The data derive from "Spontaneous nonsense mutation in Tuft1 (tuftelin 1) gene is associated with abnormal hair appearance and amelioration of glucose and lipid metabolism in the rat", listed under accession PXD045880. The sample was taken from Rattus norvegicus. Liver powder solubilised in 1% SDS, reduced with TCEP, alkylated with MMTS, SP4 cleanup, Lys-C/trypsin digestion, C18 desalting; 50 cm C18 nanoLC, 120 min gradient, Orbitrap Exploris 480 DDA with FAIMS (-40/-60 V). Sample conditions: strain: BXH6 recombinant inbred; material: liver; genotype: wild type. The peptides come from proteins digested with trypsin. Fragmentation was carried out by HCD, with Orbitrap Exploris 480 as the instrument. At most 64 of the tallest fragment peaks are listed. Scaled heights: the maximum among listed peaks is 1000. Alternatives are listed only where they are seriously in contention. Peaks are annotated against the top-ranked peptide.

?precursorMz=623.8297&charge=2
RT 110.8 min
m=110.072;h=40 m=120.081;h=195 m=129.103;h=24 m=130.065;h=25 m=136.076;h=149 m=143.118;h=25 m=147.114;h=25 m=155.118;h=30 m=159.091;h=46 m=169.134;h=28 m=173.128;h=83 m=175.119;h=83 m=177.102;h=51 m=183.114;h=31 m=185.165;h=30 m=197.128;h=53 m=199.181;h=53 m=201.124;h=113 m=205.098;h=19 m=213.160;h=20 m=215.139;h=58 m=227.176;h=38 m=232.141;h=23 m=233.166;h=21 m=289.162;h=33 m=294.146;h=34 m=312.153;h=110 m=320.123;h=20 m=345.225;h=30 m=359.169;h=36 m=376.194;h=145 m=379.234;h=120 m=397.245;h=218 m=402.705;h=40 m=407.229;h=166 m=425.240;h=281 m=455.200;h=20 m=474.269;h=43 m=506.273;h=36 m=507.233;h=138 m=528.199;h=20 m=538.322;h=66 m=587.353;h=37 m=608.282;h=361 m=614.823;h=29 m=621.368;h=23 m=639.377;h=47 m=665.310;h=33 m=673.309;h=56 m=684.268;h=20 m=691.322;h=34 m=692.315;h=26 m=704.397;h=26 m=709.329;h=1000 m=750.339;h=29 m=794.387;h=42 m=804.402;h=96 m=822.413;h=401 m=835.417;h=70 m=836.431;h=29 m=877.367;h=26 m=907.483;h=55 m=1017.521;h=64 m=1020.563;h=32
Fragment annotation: y(1) +R 175.119; y(2) +N 289.162; y(3) +S 376.194; y(4) +M 507.233; y(5) +T 608.282; y(6) +T 709.329; y(7) +L 822.413; b(3) +[Gln->pyro-Glu]-QLS 312.153; b(4) +L 425.240; b(5) +L 538.322; b(6) +T 639.377; y(3)-NH3 359.169; y(6)-H2O 691.322; y(7)-H2O 804.402; y(7)-H2O^2+ 402.705; b(3)-H2O 294.146; b(4)-H2O 407.229; a(2) 197.128; a(4) 397.245; parent-H2O^2+ 614.823; int. LS-CO 173.128; int. LS-H2O 183.114; int. LL-CO 199.181; int. LS 201.124; int. LT 215.139; int. LL 227.176
Sequences that fit:
#1 [Gln->pyro-Glu]-QLSLLTTMSNR	0.99
Elemental formula: C52H91N15O18S | Mass error: +4.9 ppm | Intensity explained: 70% | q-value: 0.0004 | Source protein: Vitamin D-binding protein (Gc, A0A8I5ZW66) | Position in protein: 202-212 | Taxon: Rattus norvegicus